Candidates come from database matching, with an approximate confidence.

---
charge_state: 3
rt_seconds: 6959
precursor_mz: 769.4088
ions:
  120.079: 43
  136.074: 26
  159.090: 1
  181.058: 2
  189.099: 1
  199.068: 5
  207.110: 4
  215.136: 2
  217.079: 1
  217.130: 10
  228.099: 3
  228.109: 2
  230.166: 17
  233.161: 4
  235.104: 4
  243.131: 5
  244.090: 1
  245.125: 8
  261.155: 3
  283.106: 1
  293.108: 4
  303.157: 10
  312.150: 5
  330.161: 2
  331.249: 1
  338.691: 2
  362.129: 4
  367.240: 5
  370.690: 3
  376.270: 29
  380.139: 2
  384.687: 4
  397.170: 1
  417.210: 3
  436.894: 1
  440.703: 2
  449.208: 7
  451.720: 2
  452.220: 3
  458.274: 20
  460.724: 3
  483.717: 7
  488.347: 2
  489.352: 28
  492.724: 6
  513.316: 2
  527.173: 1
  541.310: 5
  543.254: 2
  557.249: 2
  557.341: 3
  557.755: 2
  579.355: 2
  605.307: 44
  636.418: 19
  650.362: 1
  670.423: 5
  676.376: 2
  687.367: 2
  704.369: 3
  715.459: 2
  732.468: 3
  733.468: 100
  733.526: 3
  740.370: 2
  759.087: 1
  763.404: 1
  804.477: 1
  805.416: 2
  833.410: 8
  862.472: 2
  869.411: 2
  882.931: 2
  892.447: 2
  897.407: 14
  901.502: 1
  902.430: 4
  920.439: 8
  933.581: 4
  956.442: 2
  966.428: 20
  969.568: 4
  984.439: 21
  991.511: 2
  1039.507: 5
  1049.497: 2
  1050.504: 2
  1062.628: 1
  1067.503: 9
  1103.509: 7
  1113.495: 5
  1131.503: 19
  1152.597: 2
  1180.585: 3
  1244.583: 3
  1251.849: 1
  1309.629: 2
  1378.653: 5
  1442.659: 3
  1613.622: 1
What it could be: {"[+229.1629]-K[+100.0160]M[+15.9949]YESFIESLPFLK[+229.1629]": "probable, 90%"}
Monoisotopic mass: 2305.2322 Da
Error: -11.9 ppm
Matched intensity: 86%
Source protein: cAMP-dependent protein kinase type II-beta regulatory subunit (Prkar2b, P31324)
Location: 263-276
Precursor neutral mass: 2305.205 Da
Peak identities: 733.468 y4 | 605.307 b2 | 120.079 immonium F | 376.270 y1 | 489.352 y2 | 136.074 immonium Y | 984.439 b5 | 966.428 b5-18 | 458.274 b1 | 636.418 y3 | 1131.503 b6 | 230.166 whole tag | 897.407 b4 | 217.130 PF-28 internal | 303.157 b2^2 | 1067.503 b6-64 | 920.439 b5-64 | 245.125 PF internal | 833.410 b4-64 | 483.717 b5-18^2 | 449.208 b4^2 | 1103.509 a6 | 492.724 b5^2 | 367.240 y4^2 | 243.131 IE internal | 199.068 ES-18 internal | 541.310 b2-64 | 312.150 IES-18 internal | 1113.495 b6-18 | 384.687 b3^2 | 362.129 YES-18 internal | 933.581 y6 | 235.104 SF internal | 233.161 FI-28 internal | 207.110 SF-28 internal | 293.108 YE internal | 1442.659 b9-18 | 1244.583 b7 | 704.369 b3-64 | 261.155 FI internal | 1180.585 b7-64 | 740.370 a3 | 1309.629 b8-64 | 380.139 YES internal | 557.755 b6-18^2 iso1 | 215.136 IE-28 internal | 330.161 IES internal | 869.411 a4 | 956.442 a5 | 715.459 y4-18 | 557.249 b6-18^2 | 579.355 y8-18^2 | 527.173 M[+15.9949]YES internal | 217.079 ES internal | 1062.628 y7 | 763.404 parent-18^3

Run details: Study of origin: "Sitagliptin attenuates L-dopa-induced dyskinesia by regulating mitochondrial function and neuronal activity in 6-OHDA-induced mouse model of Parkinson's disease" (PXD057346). The sample is from Mus musculus. Sample conditions: run type: fraction series; material: striatum; mixed conditions: vehicle + L-dopa and sitagliptin + L-dopa; fraction: fraction 09. Digested with trypsin. Run on Orbitrap Exploris 240, fragmented with HCD.